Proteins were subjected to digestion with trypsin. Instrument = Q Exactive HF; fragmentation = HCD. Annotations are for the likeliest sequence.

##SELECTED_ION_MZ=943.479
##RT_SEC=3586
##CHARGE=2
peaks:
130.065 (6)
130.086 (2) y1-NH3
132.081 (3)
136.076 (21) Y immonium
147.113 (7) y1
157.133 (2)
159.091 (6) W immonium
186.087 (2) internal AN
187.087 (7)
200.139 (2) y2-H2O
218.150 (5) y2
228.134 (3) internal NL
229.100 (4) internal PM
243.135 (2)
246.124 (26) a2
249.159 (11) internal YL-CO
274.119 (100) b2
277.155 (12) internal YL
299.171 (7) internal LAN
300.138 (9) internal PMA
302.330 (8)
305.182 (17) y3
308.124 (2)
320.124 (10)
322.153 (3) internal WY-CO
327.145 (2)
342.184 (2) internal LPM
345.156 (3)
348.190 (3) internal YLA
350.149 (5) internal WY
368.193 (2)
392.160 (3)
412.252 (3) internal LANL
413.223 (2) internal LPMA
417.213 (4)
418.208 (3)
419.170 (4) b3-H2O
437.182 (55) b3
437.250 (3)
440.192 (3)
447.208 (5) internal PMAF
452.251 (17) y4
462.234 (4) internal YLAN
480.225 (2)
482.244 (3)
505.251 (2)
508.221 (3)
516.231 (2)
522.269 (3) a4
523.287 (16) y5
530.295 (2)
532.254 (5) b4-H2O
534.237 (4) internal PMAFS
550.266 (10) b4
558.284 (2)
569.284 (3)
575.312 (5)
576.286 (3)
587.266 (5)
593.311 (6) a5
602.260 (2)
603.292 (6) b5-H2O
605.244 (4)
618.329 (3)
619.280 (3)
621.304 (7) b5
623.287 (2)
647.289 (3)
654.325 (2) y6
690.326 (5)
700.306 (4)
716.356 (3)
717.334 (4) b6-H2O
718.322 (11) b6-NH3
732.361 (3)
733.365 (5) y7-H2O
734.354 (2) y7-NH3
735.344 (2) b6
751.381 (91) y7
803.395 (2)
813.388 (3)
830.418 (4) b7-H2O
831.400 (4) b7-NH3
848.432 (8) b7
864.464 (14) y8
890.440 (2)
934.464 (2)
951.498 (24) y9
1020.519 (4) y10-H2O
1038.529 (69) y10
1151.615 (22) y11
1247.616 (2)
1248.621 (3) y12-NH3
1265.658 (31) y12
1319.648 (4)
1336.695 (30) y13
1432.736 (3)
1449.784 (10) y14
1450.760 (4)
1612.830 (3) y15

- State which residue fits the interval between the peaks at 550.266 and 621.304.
  That is a gap of 71.038, so it matches alanine (A) (residue mass 71.037).

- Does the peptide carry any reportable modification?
  No, nothing to report.

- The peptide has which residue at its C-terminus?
  It is lysine (K).

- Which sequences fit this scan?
  SWYLANLSSLPMAFSAK
Probability correct: 99%

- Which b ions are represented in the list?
  b2, b3, b4, b5, b6 and b7.

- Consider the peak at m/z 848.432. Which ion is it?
  m/z 848.432 is b7: the first 7 residues (SWYLANL), charge 1+.

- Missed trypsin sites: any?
  Zero missed sites.

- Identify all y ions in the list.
  y1, y2, y3, y4, y5, y6, y7, y8, y9, y10, y11, y12, y13, y14 and y15.